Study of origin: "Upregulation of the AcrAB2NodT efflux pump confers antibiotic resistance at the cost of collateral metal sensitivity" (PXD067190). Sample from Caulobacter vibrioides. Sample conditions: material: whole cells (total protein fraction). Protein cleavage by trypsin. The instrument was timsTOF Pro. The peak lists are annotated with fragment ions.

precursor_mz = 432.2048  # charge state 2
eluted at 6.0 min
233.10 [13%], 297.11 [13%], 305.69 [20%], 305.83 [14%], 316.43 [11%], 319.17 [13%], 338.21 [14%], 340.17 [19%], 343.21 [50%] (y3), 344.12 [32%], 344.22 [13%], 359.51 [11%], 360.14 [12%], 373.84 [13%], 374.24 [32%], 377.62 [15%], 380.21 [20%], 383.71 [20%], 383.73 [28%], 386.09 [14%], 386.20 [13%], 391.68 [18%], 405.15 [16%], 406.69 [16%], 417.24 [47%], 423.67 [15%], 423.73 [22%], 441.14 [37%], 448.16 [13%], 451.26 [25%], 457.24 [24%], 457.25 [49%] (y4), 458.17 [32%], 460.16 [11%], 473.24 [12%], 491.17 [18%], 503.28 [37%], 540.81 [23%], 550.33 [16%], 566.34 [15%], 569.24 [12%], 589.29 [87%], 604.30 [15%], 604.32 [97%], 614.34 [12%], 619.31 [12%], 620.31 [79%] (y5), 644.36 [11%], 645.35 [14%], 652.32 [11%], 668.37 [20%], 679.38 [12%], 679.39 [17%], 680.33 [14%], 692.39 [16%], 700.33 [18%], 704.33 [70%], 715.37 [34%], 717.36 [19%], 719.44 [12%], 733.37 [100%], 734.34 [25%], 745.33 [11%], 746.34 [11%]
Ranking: {"ENYNPAR": "90%"}
PTMs: none | Theoretical neutral mass: 862.3933 Da | Mass error: +2.0 ppm | Explained intensity: 11% | Protein: TonB-dependent receptor (CC_1750, Q9A7H3) | Protein positions: 305-311 | Measured neutral mass: 862.395 Da